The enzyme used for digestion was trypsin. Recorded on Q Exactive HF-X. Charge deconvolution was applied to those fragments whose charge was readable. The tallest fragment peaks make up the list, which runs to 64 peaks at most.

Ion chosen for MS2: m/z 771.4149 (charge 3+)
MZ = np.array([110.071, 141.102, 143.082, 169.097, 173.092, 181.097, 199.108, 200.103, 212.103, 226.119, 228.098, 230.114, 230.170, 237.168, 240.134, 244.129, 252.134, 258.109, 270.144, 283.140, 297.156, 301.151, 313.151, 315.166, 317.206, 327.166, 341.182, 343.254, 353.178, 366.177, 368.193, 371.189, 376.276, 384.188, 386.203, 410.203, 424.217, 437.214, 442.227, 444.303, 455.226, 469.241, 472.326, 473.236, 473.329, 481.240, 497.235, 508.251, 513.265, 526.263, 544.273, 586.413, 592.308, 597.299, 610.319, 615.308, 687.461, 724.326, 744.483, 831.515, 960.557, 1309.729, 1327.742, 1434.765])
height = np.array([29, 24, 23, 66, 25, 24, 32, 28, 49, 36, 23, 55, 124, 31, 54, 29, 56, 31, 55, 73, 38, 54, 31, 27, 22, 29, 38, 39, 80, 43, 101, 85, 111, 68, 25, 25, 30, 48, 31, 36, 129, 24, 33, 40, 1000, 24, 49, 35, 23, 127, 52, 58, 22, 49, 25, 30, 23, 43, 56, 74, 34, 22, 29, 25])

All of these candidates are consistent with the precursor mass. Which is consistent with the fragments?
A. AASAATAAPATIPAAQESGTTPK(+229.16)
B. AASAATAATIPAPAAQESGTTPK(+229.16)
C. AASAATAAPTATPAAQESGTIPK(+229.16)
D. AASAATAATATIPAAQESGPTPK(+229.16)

The answer is C.

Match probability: 99%
Ion assignments: 141.102 (internal AP-CO); 143.082 (b2); 169.097 (internal AP); 173.092 (internal AT); 181.097 (internal PT-H2O); 199.108 (internal PT); 200.103 (internal AQ); 212.103 (b3-H2O); 226.119 (internal AAT-H2O); 230.114 (b3); 230.170 (cleaved tag); 237.168 (y2 2+); 240.134 (internal AAP); 244.129 (internal AAT); 252.134 (internal APT-H2O); 258.109 (internal QE); 270.144 (internal APT); 283.140 (b4-H2O); 301.151 (b4); 315.166 (internal AATA); 341.182 (internal TAAP); 368.193 (internal PAAQ); 376.276 (y1); 455.226 (b6-H2O); 473.236 (b6); 473.329 (y2); 497.235 (internal PAAQE); 526.263 (b7-H2O); 544.273 (b7); 586.413 (y3); 597.299 (b8-H2O); 615.308 (b8); 687.461 (y4); 744.483 (y5); 831.515 (y6); 960.557 (y7); 1309.729 (y11-H2O); 1327.742 (y11)